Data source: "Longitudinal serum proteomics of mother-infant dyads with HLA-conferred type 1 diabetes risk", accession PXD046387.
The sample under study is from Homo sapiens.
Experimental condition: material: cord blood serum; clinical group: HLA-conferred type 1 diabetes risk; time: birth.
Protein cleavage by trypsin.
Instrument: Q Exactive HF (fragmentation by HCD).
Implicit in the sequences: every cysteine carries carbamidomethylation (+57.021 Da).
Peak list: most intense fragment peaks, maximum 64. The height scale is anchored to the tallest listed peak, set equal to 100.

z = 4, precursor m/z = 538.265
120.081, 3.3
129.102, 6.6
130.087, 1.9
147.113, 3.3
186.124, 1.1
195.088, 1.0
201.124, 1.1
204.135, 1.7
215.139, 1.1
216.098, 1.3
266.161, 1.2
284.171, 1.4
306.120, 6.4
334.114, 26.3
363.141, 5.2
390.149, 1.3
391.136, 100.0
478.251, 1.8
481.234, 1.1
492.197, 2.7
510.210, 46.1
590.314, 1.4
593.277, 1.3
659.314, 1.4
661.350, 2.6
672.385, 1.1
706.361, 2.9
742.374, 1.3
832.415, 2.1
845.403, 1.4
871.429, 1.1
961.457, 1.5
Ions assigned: y1-H2O 129.10; y1-NH3 130.09; y1 147.11; y2-H2O 266.16; y2 284.17; y4 478.25; y5 593.28; y6 706.36
Likeliest peptide: KLDDDLEHQGGHVLDHGHK [0.90]
PTMs: none
Calculated monoisotopic mass: 2149.0301 Da
Bond coverage: 5 of 18
Neutral mass: 2149.031 Da
Order not fixed by the main ion series: K1-V13, H16-G17